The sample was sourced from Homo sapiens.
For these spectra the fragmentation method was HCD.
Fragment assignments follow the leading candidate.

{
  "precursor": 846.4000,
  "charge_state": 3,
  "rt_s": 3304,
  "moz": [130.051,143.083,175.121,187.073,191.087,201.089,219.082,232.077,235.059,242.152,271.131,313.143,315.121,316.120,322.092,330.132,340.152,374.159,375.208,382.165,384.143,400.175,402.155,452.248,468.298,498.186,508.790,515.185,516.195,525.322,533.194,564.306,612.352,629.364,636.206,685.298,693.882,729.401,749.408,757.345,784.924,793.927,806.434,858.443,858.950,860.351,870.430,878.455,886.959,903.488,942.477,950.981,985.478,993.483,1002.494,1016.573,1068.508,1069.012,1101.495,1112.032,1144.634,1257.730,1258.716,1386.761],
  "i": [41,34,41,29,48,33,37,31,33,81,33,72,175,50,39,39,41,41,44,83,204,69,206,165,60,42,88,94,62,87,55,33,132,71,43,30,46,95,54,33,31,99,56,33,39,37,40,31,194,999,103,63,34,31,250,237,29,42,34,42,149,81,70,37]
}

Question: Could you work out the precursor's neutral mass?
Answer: Subtract 1.00728 from the m/z and multiply the result by 3: 2536.178 Da.

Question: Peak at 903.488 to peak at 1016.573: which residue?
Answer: The gap is 113.085, which matches leucine or isoleucine (L/I), residue mass 113.084.

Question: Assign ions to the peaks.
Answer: 175.121 (y1) | 468.298 (y4) | 525.322 (y5) | 612.352 (y6) | 749.408 (y7) | 375.208 (y7(2+)) | 806.434 (y8) | 903.488 (y9) | 452.248 (y9(2+)) | 1016.573 (y10) | 508.790 (y10(2+)) | 1144.634 (y11) | 629.364 (y12(2+)) | 1386.761 (y13) | 693.882 (y13(2+)) | 729.401 (y14(2+)) | 793.927 (y15(2+)) | 858.443 (y16(2+)) | 886.959 (y17(2+)) | 950.981 (y18(2+)) | 564.306 (y11-NH3(2+)) | 784.924 (y15-H2O(2+)) | 942.477 (y18-NH3(2+)) | 187.073 (GE internal) | 201.089 (EA internal) | 242.152 (LQ internal) | 316.120 (GEE internal) | 330.132 (EEA internal) | 858.950 (y16(2+) isotope)

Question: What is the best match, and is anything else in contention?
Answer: LESM(ox)C(cam)QGEEAELQLPGHSGPPVR
Conf.: confident

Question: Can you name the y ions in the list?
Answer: y1, y4, y5, y6, y7, y8, y9, y10, y11, y12, y13, y14, y15, y16, y17 and y18.